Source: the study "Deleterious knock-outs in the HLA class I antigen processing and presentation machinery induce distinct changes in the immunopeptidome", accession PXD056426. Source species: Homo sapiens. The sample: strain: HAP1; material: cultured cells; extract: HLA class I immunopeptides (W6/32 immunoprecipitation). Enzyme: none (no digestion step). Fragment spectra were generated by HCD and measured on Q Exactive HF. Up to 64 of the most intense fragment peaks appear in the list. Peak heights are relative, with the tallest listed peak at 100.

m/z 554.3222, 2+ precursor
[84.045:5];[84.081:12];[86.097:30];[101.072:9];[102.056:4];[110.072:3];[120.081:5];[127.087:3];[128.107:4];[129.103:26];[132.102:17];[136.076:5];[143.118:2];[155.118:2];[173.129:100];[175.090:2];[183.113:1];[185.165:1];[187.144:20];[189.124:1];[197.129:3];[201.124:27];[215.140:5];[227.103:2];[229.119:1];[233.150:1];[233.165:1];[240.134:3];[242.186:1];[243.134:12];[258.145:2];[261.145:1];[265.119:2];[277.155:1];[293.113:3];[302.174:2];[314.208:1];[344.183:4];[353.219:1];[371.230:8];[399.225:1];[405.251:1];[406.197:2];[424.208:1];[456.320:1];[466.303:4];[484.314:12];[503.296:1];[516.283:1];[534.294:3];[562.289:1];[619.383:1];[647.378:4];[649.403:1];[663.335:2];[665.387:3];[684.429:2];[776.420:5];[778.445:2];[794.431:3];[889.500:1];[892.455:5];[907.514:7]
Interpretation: TVLEKIYEL - 99%
Modified residues: none; Theoretical neutral mass: 1106.6223 Da; Precursor error: +6.8 ppm; Bond coverage: 6 of 8; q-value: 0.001; Source protein: Eukaryotic translation initiation factor 4E type 3 (EIF4E3, Q8N5X7); Location: 189-197; Taxon: Homo sapiens; Observed mass: 1106.630 Da
Explained peaks: [(84.045, "Imm-E-18"), (84.081, "Imm-K-17"), (86.097, "Imm-L/I"), (102.056, "Imm-E"), (132.102, "y1"), (136.076, "Imm-Y"), (173.129, "a2"), (183.113, "b2-18"), (201.124, "b2"), (240.134, "int. EK-18"), (242.186, "int. KI"), (243.134, "y2-18"), (258.145, "int. EK"), (261.145, "y2"), (265.119, "int. YE-28"), (277.155, "int. IY"), (293.113, "int. YE"), (314.208, "b3"), (353.219, "int. LEK-18"), (371.230, "int. LEK"), (405.251, "int. KIY"), (406.197, "y3-18"), (424.208, "y3"), (484.314, "int. LEKI"), (534.294, "int. EKIY"), (647.378, "y5-18"), (665.387, "y5"), (684.429, "b6"), (776.420, "y6-18"), (794.431, "y6"), (889.500, "y7-18"), (907.514, "y7")]